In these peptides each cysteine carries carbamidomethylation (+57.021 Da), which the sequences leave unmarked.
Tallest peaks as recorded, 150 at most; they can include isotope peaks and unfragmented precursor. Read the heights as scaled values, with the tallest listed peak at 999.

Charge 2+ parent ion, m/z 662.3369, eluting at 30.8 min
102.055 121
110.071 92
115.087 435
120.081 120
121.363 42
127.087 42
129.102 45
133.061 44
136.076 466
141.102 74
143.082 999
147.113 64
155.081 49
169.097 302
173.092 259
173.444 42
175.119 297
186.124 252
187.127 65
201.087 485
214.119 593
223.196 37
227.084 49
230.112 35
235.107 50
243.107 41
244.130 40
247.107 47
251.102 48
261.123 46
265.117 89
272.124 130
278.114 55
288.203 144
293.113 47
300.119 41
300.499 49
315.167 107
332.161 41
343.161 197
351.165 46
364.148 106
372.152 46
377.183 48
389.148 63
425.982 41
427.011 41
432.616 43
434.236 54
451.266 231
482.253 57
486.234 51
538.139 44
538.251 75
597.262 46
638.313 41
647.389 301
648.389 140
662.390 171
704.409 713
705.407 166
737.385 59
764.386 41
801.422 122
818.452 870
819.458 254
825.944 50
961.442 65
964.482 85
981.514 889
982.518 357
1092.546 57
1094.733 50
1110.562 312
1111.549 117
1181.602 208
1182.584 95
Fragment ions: 175.119 (y1 +R), 288.203 (y2 +L), 451.266 (y3 +Y), 647.389 (y5 +PV), 704.409 (y6 +G), 818.452 (y7 +N), 981.514 (y8 +Y), 1110.562 (y9 +E), 1181.602 (y10 +A), 143.082 (b2 +AA), 214.119 (b3 +A), 343.161 (b4 +E), 434.236 (y3-NH3), 801.422 (y7-NH3), 964.482 (y8-NH3), 1092.546 (y9-H2O), 115.087 (a2), 186.124 (a3), 315.167 (a4), 127.087 (internal GP-CO), 155.081 (internal GP), 173.092 (internal AE-CO), 201.087 (internal AE), 265.117 (internal EY-CO), 272.124 (internal AAE), 278.114 (internal YN), 293.113 (internal EY), 364.148 (internal AEY), 102.055 (E immonium), 136.076 (Y immonium), 187.127 (a3 13C), 648.389 (y5 13C), 705.407 (y6 13C), 819.458 (y7 13C), 982.518 (y8 13C)
Proposed sequence: AAAEYNGPVYLR
How sure: 99%
Mods: none
Theoretical neutral mass: 1322.6619 Da
Precursor error: -2.0 ppm
Explained intensity: 79%
Residues the ladder does not order: P8-V9

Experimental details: Proteolysis was carried out with trypsin. The spectra come from Q Exactive HF, and fragmentation was by HCD.